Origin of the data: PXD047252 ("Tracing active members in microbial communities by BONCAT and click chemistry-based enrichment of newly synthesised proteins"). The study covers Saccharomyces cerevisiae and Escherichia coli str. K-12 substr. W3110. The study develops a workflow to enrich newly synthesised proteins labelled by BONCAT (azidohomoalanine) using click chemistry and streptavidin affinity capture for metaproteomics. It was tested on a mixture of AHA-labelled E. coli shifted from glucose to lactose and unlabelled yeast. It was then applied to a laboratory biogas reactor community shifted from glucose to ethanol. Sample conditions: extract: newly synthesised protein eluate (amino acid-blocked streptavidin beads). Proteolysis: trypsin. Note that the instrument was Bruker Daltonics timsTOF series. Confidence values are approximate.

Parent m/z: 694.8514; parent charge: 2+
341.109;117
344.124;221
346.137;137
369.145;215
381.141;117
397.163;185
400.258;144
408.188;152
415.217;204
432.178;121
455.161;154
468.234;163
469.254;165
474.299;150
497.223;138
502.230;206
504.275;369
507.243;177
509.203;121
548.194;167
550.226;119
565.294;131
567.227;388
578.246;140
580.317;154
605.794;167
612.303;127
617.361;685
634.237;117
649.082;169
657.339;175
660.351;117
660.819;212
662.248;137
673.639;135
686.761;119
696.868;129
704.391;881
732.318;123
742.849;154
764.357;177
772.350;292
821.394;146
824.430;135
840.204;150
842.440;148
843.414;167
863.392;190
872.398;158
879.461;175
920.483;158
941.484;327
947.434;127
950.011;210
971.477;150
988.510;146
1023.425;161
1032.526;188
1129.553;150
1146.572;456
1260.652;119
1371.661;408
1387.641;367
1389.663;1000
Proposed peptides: {"LEGGNDVSLKAGQT": "likely"}
Peak annotations:
504.275 y(5)
617.361 y(6)
704.391 y(7)
1032.526 y(10)
1146.572 y(12)
772.350 b(8)
1129.553 y(12)-NH3
415.217 internal DVSL